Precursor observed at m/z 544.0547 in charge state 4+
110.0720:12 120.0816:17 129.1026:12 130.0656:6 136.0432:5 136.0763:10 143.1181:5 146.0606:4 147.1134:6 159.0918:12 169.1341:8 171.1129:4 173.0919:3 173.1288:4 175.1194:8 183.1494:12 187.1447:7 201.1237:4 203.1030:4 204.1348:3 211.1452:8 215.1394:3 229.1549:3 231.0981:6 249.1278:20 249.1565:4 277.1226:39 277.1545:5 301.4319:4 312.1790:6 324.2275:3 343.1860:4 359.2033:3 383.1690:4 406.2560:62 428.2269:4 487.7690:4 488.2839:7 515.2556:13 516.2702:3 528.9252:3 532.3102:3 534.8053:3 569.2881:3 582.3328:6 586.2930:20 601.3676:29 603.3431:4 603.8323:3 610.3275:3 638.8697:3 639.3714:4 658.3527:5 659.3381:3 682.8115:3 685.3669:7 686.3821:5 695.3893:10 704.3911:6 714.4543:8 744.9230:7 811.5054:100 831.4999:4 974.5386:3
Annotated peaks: y1 147.1134, y3 428.2269, y4 515.2556, y5 586.2930, y6 685.3669, y6++ 343.1860, b2 231.0981, b12++ 695.3893, b13++ 744.9230, y1-H2O 129.1026, y4-H2O++ 249.1278, b12-H2O++ 686.3821, a2 203.1030, imm. H 110.0720, imm. Y 136.0763
Top hit: TENTKKVIQYLAVVASSH(+57.02)K [toss-up]
Precursor neutral mass: 2172.190 Da

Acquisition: Sample source (organism): Danio rerio. Sample details: material: gastrointestinal tract. Protein digestion was performed with trypsin. Measured on Q Exactive HF (HCD).